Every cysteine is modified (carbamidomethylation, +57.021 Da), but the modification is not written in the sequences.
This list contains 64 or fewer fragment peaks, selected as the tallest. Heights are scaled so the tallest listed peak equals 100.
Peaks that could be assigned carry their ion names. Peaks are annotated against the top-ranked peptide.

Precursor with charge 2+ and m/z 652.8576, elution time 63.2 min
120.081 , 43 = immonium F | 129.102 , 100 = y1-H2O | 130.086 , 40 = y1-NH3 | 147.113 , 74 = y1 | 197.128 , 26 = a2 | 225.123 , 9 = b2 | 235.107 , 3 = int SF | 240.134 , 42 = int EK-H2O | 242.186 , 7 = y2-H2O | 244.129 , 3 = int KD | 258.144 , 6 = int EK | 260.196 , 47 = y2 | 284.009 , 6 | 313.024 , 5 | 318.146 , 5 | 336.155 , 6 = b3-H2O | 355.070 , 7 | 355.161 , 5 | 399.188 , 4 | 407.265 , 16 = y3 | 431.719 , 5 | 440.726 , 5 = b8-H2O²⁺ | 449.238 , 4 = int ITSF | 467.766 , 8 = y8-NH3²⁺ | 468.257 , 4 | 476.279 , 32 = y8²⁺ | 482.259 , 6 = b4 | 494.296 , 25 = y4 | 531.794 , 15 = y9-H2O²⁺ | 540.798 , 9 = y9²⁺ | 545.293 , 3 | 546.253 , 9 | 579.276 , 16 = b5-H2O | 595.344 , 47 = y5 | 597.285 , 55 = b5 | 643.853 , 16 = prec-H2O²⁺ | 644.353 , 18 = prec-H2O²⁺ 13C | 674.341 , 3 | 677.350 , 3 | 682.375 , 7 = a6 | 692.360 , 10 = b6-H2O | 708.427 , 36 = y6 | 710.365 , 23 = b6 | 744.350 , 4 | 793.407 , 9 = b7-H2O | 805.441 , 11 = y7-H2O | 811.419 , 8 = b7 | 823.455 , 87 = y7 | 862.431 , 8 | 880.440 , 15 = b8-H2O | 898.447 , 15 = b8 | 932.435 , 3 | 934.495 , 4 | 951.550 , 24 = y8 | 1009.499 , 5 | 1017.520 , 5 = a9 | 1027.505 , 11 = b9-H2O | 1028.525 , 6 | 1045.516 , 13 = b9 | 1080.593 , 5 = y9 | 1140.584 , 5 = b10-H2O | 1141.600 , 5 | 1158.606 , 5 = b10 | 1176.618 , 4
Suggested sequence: (-17.03)-QIEKDITSFLK - confident
Molecular formula: C60H97N13O19
Calculated monoisotopic mass: 1303.7024 Da
Error: -1.3 ppm
Intensity explained: 91%
Observed mass: 1303.701 Da
Order not shown by the fragments: Q1-I2

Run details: Source organism: Homo sapiens. The sample was digested using trypsin. Fragmentation technique: HCD.